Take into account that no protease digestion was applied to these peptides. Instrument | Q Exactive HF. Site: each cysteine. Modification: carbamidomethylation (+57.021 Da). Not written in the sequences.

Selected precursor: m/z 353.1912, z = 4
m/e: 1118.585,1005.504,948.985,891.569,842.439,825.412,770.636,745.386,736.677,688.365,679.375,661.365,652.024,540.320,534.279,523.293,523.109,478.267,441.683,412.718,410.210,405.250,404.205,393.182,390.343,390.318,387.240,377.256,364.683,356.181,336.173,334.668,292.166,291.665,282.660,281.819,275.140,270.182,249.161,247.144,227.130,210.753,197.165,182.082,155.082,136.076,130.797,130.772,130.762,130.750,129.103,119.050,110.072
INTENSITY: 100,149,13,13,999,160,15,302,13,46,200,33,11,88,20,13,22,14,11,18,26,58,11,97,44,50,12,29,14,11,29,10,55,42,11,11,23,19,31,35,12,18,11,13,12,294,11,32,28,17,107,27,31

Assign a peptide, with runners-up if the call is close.
YKIYPGHGRRY
ID confidence: very high

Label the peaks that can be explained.
* 842.439 = y7
* 745.386 = y6
* 136.076 = imm Y
* 825.412 = y7-NH3
* 1005.504 = y8
* 1118.585 = y9
* 405.250 = b3
* 292.166 = b2
* 688.365 = y5
* 661.365 = internal-PGHGRR
* 110.072 = imm H
* 336.173 = y5-NH3^2
* 377.256 = a3
* 275.140 = b2-NH3
* 534.279 = y4-NH3
* 364.683 = y6-NH3^2
* 182.082 = y1
* 387.240 = b3-H2O
* 155.082 = internal-PG

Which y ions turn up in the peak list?
y1, y5, y6, y7, y8 and y9.

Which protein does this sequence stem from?
Large ribosomal subunit protein eL24 (RPL24, P83731), residues 11 to 21.